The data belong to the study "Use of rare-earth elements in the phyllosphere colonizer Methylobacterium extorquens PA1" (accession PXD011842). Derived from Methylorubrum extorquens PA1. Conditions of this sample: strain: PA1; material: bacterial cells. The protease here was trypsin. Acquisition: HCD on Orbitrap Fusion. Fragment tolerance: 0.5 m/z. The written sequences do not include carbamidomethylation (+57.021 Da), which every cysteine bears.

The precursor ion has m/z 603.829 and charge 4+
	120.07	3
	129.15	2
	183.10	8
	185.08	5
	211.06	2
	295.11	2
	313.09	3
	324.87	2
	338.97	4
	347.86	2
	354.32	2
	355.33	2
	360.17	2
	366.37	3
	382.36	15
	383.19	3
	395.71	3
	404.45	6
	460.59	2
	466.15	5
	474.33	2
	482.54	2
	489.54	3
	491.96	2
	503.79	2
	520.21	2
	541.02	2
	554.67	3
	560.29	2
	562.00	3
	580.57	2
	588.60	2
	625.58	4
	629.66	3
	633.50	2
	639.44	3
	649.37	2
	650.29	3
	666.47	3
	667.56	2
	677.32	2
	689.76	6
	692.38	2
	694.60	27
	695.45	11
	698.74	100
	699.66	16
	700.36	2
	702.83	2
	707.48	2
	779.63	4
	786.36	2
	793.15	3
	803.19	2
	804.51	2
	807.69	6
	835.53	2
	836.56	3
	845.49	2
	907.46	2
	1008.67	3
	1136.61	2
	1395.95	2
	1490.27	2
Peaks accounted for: 489.54 = y4; 650.29 = y11²⁺; 1395.95 = y12 +P; 698.74 = y12²⁺; 382.36 = b4; 580.57 = b6 +PT; 694.60 = b7 +N; 347.86 = b7²⁺; 807.69 = b8 +L; 404.45 = b8²⁺; 779.63 = a8; 120.07 = Imm-F; 383.19 = b4 isotope; 695.45 = b7 isotope
Proposed sequence: RGPAPTNLPIPPYAFESDTKIK (90%)
Chemical formula: C111H174N28O32; Matched intensity: 57%; Cleavages seen: 7 of 21; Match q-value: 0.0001; From protein: Ubiquinol-cytochrome c reductase iron-sulfur subunit (petA, A0A1S1PAB1); Protein's organism: Methylorubrum extorquens; Precursor neutral mass: 2411.287 Da; Order taken from the database: R1-A4, P5-T6, P9-I10, P12-D18, T19-K22